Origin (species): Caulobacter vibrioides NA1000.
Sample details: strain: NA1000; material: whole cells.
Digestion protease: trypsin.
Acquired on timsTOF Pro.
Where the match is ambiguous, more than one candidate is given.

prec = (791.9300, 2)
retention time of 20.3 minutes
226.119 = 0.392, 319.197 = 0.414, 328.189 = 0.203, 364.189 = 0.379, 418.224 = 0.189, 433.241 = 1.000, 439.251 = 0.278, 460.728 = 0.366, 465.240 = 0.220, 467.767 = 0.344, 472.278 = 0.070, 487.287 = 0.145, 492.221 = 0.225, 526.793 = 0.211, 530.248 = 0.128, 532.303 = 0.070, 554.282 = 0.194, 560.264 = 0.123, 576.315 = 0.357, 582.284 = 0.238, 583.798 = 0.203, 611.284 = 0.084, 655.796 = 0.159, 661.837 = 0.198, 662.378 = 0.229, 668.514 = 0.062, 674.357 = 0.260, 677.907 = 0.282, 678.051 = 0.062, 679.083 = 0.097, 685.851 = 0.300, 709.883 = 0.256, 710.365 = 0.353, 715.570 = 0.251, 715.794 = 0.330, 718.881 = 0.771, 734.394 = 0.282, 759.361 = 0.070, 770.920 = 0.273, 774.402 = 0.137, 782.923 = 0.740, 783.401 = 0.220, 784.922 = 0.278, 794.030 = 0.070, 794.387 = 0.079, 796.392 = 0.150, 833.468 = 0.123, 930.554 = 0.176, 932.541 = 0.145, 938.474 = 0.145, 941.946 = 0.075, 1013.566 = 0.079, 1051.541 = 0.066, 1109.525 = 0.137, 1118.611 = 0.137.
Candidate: VLDHSTREIVNTAK
Reliability: near certain, 99%
Formula: C67H115N21O23
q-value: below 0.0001
Order taken from the database: V1-L2, S5-T6, R7-E8, T12-A13
Ion assignments: 319.197 (y3+) | 328.189 (b3+) | 433.241 (y4+) | 460.728 (b8-H2O++) | 465.240 (b4+) | 532.303 (y5+) | 674.357 (b12-H2O++) | 685.851 (y12++) | 709.883 (b13-H2O++) | 710.365 (b13-NH3++) | 718.881 (b13++) | 782.923 (precursor-H2O++) | 930.554 (y8+) | 938.474 (b8+) | 1013.566 (y9-H2O+) | 1051.541 (b9+) | 1118.611 (y10+)